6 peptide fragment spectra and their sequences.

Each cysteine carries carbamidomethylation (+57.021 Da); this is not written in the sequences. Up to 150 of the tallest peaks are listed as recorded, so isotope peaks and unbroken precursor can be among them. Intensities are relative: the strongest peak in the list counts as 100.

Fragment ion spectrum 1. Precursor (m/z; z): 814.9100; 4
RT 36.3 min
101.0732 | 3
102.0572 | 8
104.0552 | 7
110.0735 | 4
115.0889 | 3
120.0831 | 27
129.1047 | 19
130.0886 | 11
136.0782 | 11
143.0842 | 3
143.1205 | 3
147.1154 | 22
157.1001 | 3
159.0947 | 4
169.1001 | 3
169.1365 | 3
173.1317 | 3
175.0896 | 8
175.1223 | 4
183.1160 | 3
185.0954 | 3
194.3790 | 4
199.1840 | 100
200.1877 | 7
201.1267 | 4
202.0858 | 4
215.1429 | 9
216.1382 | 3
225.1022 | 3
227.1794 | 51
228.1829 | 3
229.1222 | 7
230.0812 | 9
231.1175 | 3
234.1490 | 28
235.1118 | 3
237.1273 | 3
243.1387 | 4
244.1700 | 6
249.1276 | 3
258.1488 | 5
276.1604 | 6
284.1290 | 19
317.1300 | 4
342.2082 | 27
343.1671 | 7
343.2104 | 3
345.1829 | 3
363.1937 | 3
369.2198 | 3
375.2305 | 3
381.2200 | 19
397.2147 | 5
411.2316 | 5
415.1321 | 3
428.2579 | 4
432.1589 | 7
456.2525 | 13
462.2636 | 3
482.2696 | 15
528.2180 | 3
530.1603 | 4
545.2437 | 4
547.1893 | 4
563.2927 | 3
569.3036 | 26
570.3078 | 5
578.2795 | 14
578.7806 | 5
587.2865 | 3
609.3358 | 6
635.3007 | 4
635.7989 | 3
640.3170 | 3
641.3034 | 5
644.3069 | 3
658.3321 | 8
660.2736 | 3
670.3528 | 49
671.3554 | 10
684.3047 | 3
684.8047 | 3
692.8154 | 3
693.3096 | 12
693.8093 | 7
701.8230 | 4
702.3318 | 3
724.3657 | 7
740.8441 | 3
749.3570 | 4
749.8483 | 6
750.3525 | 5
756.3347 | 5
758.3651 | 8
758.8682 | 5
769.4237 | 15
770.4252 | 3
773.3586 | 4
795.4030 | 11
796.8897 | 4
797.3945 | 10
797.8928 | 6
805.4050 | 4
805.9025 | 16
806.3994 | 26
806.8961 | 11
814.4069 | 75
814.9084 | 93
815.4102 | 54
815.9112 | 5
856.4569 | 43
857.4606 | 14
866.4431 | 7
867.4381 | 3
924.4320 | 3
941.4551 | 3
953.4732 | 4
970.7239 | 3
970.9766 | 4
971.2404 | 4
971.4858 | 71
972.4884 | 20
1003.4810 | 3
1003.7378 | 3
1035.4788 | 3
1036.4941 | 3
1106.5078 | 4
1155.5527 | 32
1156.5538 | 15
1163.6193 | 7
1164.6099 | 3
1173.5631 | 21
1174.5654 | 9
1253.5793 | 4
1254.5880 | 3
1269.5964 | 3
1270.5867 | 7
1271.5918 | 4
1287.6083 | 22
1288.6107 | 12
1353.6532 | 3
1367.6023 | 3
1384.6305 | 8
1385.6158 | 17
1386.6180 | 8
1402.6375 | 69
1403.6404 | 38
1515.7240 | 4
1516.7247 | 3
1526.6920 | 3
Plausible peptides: {"[Carbamyl]-SQFEGSALGKQLNLKLLDNWDSVTSTFSK": "fairly high"}
Theoretical neutral mass: 3255.6412 Da
Error: -9.3 ppm
Matched intensity: 29%
Bond coverage: 9 of 28
Assignments: y9 at 971.49, y6 at 670.35, y8 at 856.46, y2 at 234.15, F immonium at 120.08, int LLD at 342.21, y5 at 569.30, y1 at 147.12, y9 iso1 at 972.49, y3 at 381.22, y1-H2O at 129.10, y4 at 482.27, y7 at 769.42, y8 iso1 at 857.46, int LLDN at 456.25, y1-NH3 at 130.09, y6 iso1 at 671.36, E immonium at 102.06, int LDN at 343.17, y5 iso1 at 570.31, W immonium at 159.09, y9-H2O at 953.47, y7 iso1 at 770.43, Q immonium at 101.07, int LLD iso1 at 343.21, y2-H2O at 216.14

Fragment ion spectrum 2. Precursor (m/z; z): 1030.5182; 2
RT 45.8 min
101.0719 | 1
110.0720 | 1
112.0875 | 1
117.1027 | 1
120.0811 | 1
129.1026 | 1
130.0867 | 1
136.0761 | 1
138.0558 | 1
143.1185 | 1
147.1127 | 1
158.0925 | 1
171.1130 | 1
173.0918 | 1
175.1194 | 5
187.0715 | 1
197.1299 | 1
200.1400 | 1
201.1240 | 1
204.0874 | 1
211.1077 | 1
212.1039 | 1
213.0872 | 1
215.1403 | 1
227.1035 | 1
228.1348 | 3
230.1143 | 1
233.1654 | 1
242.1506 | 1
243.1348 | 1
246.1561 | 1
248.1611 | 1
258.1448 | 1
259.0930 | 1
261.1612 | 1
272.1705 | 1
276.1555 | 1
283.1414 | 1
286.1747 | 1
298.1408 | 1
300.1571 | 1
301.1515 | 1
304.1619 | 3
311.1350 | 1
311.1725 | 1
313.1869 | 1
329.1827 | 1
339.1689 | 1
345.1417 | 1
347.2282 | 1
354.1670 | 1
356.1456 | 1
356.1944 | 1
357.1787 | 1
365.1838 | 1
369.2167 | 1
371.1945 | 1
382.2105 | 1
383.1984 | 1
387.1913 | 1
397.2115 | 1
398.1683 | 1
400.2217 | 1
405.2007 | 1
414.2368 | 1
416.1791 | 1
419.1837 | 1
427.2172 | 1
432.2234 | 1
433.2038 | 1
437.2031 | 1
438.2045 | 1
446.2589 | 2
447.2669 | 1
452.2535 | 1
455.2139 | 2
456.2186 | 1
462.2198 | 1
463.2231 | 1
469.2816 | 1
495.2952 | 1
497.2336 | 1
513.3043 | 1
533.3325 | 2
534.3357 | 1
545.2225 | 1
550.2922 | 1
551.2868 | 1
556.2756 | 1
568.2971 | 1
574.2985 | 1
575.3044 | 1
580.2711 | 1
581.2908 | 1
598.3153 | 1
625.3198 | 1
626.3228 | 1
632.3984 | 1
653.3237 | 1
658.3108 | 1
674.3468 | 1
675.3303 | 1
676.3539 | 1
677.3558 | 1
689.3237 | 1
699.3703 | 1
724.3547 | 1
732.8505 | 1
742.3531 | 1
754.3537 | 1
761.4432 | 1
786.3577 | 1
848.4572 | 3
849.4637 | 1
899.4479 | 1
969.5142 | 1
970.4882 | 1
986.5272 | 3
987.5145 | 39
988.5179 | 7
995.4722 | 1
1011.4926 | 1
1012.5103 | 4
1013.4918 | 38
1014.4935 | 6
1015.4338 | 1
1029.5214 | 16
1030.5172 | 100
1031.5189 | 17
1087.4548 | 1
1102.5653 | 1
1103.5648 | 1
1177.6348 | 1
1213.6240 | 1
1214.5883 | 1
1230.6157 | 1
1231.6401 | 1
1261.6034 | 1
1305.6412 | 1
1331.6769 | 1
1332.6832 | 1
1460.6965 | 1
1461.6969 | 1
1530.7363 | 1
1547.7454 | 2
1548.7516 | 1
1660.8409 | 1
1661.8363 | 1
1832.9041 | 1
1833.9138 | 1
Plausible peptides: {"VQTALSETQDPEEVSVTVK": "fairly high"}
Theoretical neutral mass: 2059.0321 Da
Error: -5.0 ppm
Matched intensity: 8%
Bond coverage: 13 of 18
Assignments: b2 at 228.13, y14 at 1547.75, y5 at 533.33, y12 at 1331.68, b4-H2O at 382.21, y14 iso1 at 1548.75, y1-H2O at 129.10, y10 at 1102.57, y3 at 347.23, b3 at 329.18, y1 at 147.11, y12 iso1 at 1332.68, b3-H2O at 311.17, y11 at 1230.62, y15 at 1660.84, b4 at 400.22, y9-H2O at 969.51, y6 at 632.40, b2-NH3 at 211.11, y13 at 1460.70, y10 iso1 at 1103.56, b5-H2O at 495.30, b4-NH3 at 383.20, y13 iso1 at 1461.70, b5 at 513.30, Q immonium at 101.07, y1-NH3 at 130.09, y14-NH3 at 1530.74, a2 at 200.14, y5 iso1 at 534.34, y15 iso1 at 1661.84, y17 at 1832.90, y7 at 761.44, y17 iso1 at 1833.91

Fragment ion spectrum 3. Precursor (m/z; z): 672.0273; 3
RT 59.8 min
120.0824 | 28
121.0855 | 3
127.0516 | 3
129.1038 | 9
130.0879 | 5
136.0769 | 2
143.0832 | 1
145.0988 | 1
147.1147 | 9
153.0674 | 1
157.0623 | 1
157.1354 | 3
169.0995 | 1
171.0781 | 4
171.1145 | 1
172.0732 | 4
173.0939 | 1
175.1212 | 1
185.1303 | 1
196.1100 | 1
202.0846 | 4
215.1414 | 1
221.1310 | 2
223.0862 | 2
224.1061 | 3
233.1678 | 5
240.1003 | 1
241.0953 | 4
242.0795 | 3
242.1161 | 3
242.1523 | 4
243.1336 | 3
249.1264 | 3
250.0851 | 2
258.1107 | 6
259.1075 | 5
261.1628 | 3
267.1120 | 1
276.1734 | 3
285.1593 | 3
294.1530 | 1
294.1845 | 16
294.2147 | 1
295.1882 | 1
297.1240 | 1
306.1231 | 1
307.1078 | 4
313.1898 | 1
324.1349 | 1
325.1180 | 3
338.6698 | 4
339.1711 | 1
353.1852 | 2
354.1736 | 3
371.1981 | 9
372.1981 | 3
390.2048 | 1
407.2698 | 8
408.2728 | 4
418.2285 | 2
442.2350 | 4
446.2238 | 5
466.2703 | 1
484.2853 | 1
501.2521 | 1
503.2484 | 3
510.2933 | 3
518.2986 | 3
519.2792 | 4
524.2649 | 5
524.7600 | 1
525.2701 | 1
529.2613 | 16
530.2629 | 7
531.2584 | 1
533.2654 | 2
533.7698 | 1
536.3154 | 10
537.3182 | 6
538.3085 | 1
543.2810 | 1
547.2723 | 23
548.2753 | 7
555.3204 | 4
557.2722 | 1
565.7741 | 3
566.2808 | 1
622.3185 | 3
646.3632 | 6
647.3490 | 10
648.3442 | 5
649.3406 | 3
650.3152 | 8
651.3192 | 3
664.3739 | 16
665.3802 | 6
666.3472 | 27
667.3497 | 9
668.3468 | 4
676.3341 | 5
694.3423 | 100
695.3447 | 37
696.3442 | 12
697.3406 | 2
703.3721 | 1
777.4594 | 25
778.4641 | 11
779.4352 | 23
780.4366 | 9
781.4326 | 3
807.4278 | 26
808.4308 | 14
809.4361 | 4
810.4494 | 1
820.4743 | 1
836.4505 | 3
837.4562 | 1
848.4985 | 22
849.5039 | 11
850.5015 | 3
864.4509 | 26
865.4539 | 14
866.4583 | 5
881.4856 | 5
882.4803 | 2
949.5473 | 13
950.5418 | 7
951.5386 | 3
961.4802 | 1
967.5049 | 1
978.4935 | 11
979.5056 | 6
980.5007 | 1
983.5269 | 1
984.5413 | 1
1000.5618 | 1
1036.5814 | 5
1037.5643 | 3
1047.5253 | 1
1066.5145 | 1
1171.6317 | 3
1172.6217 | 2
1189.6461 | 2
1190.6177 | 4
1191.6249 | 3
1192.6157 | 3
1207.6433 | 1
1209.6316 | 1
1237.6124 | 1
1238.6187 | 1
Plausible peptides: {"KM[Oxidation]AVTFIGNSTAIQELFK": "high"}
Theoretical neutral mass: 2013.0605 Da
Error: -0.2 ppm
Matched intensity: 37%
Bond coverage: 10 of 17
Assignments: F immonium at 120.08, y6 at 777.46, y7 at 848.50, y5 at 664.37, y2 at 294.18, y8 at 949.55, y6 iso1 at 778.46, y7 iso1 at 849.50, y4 at 536.32, y5-NH3 at 647.35, int IQE at 371.20, y1 at 147.11, y1-H2O at 129.10, y3 at 407.27, int QE at 258.11, y4 iso1 at 537.32, y5 iso1 at 665.38, y5-H2O at 646.36, y1-NH3 at 130.09, int GNS at 259.11, int FI-CO at 233.17, y9 at 1036.58, int IQ at 242.15, int GN at 172.07, int NS at 202.08, int GNS-H2O at 241.10, y3 iso1 at 408.27, int AIQE at 442.24, y11-NH3 at 1190.62, y11-NH3 iso1 at 1191.62, F immonium iso1 at 121.09, y7 iso2 at 850.50, int TF at 249.13, y4-H2O at 518.30, int AI-CO at 157.14, int FI at 261.16, y2-H2O at 276.17, int IGN at 285.16, int ELF-H2O at 372.20, int TF-CO at 221.13, int IQE-H2O at 353.19, y11-H2O at 1189.65, int QE-H2O at 240.10, y2 iso1 at 295.19, int AI at 185.13, int TA-CO at 145.10, y11 at 1207.64, int TA at 173.09, int IQEL at 484.29, b10-NH3++ at 524.76, int AV at 171.11, int ELF at 390.20, y8-H2O++ at 466.27, int AIQ at 313.19

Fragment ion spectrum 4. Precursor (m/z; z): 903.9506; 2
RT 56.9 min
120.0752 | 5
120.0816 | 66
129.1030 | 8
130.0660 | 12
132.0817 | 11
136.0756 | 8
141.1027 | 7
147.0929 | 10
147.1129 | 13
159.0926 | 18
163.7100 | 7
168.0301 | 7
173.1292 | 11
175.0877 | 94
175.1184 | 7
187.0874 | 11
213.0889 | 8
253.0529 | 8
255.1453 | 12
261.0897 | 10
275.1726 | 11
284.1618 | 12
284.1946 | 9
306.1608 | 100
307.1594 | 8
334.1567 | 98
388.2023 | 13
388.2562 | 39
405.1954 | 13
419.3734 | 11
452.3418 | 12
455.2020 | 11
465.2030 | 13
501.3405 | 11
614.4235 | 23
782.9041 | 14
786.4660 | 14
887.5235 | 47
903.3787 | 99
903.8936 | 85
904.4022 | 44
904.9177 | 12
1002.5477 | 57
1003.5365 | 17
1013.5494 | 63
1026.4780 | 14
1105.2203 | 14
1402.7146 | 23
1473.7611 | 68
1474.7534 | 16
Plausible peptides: {"FWADDGLDTGDLLLQK": "high"}
Theoretical neutral mass: 1805.8836 Da
Error: +1.7 ppm
Matched intensity: 48%
Bond coverage: 10 of 15
Assignments: a2 at 306.16, b2 at 334.16, y14 at 1473.76, F immonium at 120.08, y9 at 1002.55, y8 at 887.52, y3 at 388.26, y13 at 1402.71, y5 at 614.42, W immonium at 159.09, y14 iso1 at 1474.75, y7 at 786.47, b3 at 405.20, y1 at 147.11, y4 at 501.34, y2 at 275.17, y1-H2O at 129.10

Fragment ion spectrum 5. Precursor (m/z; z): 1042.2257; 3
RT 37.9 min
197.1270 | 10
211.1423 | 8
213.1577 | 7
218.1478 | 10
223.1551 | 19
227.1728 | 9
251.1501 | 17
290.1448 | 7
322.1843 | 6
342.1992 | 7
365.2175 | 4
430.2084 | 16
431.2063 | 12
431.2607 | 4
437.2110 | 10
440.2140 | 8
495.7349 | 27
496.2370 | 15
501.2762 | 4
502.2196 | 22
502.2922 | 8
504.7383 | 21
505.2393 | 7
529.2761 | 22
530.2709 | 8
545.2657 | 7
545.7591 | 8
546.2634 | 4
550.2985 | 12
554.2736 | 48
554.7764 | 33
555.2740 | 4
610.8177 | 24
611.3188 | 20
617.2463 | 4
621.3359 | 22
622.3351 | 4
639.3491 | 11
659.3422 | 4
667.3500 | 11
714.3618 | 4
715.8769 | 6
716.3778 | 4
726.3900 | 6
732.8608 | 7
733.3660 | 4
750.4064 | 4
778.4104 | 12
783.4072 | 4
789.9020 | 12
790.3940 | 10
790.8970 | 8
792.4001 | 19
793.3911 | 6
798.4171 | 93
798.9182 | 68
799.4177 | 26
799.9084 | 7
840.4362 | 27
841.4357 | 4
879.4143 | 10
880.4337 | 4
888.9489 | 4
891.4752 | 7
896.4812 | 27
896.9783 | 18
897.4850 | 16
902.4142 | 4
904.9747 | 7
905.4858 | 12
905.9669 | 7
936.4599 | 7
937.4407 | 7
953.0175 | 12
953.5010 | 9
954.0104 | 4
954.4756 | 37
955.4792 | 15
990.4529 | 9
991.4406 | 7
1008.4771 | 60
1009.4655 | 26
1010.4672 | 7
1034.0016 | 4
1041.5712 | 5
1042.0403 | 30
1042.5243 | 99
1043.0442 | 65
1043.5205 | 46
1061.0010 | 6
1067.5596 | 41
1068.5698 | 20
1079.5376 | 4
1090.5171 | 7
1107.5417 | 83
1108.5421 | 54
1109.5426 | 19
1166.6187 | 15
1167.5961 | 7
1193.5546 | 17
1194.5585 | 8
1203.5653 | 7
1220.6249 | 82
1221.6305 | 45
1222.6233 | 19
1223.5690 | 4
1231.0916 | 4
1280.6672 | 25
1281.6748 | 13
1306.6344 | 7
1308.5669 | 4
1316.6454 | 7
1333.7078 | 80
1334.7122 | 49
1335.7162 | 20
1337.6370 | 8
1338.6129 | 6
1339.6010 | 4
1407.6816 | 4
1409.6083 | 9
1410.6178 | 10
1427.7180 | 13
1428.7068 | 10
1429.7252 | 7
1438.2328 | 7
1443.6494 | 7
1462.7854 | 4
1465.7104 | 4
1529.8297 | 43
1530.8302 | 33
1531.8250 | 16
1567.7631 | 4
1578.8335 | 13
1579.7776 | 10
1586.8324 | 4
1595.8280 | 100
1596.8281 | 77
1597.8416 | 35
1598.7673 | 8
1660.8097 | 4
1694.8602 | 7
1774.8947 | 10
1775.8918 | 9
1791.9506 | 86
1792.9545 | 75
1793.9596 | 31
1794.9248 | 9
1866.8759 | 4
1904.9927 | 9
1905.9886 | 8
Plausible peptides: {"HIADLAGNSEVILPVPAFNVINGGSHAGNKL": "high"}
Theoretical neutral mass: 3123.6465 Da
Error: +2.8 ppm
Matched intensity: 74%
Bond coverage: 24 of 30
Assignments: y16 at 1595.83, y16++ at 798.42, y18 at 1791.95, b11 at 1107.54, b12 at 1220.62, b13 at 1333.71, y16 iso1 at 1596.83, y18 iso1 at 1792.95, y16++ iso1 at 798.92, b10 at 1008.48, b11 iso1 at 1108.54, b13 iso1 at 1334.71, b11++ at 554.27, b12 iso1 at 1221.63, b15 at 1529.83, y11 at 1067.56, y10 at 954.48, y16 iso2 at 1597.84, b11++ iso1 at 554.78, b15 iso1 at 1530.83, y18 iso2 at 1793.96, y9 at 840.44, y18++ at 896.48, b10-H2O++ at 495.73, y16++ iso2 at 799.42, y13 at 1280.67, b12++ at 610.82, b6 at 621.34, int PAFNV at 529.28, b10++ at 504.74, y11 iso1 at 1068.57, b12++ iso1 at 611.32, b13 iso2 at 1335.72, b11 iso2 at 1109.54, b8 at 792.40, b12 iso2 at 1222.62, a2 at 223.16, y18++ iso1 at 896.98, b2 at 251.15, int PAFN at 430.21, y18++ iso2 at 897.49, b15 iso2 at 1531.83, b10-H2O++ iso1 at 496.24, y10 iso1 at 955.48, y12 at 1166.62, y13 iso1 at 1281.67, y14 at 1427.72, y16-NH3++ at 789.90, y19++ at 953.02, b9-H2O++ at 431.21, b5 at 550.30, y6 at 639.35, b13++ at 667.35, int PV at 197.13, y18-NH3 at 1774.89, b4 at 437.21, int IL at 227.17, b10-H2O at 990.45, y18-NH3 iso1 at 1775.89, b9++ at 440.21, y5 at 502.29, int LP at 211.14, b11-NH3++ at 545.76, int VI at 213.16, y10-NH3 at 937.44, y10-H2O at 936.46, b11-H2O++ at 545.27, b10++ iso1 at 505.24, int EVI at 342.20, b11-NH3 at 1090.52, b10-NH3 at 991.44, b14++ at 715.88, b3 at 322.18, y7 at 726.39, int PVPA at 365.22, y9 iso1 at 841.44, b14++ iso1 at 716.38, y14++ at 714.36, b11-NH3++ iso1 at 546.26, b11++ iso2 at 555.27, b6 iso1 at 622.34, y8 at 783.41, y4 at 431.26

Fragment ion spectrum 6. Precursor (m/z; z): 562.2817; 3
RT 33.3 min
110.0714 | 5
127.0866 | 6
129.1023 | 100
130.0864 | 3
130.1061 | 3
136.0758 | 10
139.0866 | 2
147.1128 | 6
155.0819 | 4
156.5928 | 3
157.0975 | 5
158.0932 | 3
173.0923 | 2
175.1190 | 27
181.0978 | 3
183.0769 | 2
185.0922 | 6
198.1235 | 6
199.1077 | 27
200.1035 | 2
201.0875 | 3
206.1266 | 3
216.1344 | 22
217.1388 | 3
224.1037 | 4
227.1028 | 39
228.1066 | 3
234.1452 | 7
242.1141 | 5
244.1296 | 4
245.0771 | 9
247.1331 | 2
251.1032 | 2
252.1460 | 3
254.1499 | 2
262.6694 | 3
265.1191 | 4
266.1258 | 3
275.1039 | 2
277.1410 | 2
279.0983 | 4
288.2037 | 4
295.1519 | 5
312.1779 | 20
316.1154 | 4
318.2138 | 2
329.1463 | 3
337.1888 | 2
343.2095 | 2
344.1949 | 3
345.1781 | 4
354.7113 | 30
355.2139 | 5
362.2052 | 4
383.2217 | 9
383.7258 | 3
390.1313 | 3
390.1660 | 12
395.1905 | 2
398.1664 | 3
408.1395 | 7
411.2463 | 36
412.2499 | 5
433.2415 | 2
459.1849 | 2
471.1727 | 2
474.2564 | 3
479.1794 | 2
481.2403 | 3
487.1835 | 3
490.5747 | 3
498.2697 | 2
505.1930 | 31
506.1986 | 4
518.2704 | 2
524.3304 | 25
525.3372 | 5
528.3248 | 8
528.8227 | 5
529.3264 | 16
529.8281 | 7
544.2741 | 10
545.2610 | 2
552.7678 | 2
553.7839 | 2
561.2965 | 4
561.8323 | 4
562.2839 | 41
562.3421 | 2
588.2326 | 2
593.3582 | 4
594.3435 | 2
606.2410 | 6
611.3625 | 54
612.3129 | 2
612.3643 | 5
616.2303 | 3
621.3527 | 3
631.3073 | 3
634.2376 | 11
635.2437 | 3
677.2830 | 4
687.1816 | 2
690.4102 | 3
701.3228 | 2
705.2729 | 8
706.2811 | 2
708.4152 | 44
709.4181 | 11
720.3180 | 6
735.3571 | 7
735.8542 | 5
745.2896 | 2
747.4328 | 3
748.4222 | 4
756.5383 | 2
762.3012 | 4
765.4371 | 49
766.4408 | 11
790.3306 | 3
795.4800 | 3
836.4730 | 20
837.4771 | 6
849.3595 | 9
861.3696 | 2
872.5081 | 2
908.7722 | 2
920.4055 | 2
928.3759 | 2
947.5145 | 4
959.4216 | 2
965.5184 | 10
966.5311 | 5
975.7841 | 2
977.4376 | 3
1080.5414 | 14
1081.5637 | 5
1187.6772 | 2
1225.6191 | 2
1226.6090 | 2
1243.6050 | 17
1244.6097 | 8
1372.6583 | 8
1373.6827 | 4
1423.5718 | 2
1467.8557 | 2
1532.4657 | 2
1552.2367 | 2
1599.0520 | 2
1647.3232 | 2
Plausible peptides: {"SKPEYDEAGPSIVHR": "high"}
Theoretical neutral mass: 1683.8216 Da
Error: +1.0 ppm
Matched intensity: 70%
Bond coverage: 13 of 14
Assignments: y5 at 611.36, y7 at 765.44, y6 at 708.42, precursor+++ at 562.28, int PE at 227.10, y3 at 411.25, int PEYD at 505.19, y6++ at 354.71, y1 at 175.12, b2-NH3 at 199.11, y4 at 524.33, b2 at 216.13, y2 at 312.18, y8 at 836.47, y11 at 1243.61, y10 at 1080.54, int PEY at 390.17, int PEYDE at 634.24, y6 iso1 at 709.42, y7 iso1 at 766.44, Y immonium at 136.08, y9 at 965.52, b7 at 849.36, int DE at 245.08, y7++ at 383.22, y12 at 1372.66, y11 iso1 at 1244.61, int PEYDEA at 705.27, int EYD at 408.14, y13++ at 735.36, int GP-CO at 127.09, int PS at 185.09, b6 at 720.32, b2-H2O at 198.12, y8 iso1 at 837.48, y13++ iso1 at 735.85, y5 iso1 at 612.36, y3 iso1 at 412.25, y2-NH3 at 295.15, int GPS at 242.11, y4 iso1 at 525.34, b3++ at 157.10, y6++ iso1 at 355.21, H immonium at 110.07, y9-H2O at 947.51, int PEYD iso1 at 506.20, int DEA at 316.12, int YD at 279.10, int GP at 155.08, y5-H2O at 593.36, int GPS-H2O at 224.10, int EYD-H2O at 390.13, y2++ at 156.59, int EA at 201.09, y3++ at 206.13, y1-NH3 at 158.09, y6-H2O at 690.41, int PE iso1 at 228.11, y13+++ at 490.57, y7++ iso1 at 383.73, int PEYDE iso1 at 635.24, y4++ at 262.67, y7-H2O at 747.43, y9-H2O++ at 474.26, b2 iso1 at 217.14, int EA-CO at 173.09, int YDEA at 479.18, int YD-CO at 251.10, int PEYDEA iso1 at 706.28, int EA-H2O at 183.08, b8 at 920.41

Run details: The sample was obtained from Homo sapiens. Fragmentation was done with HCD.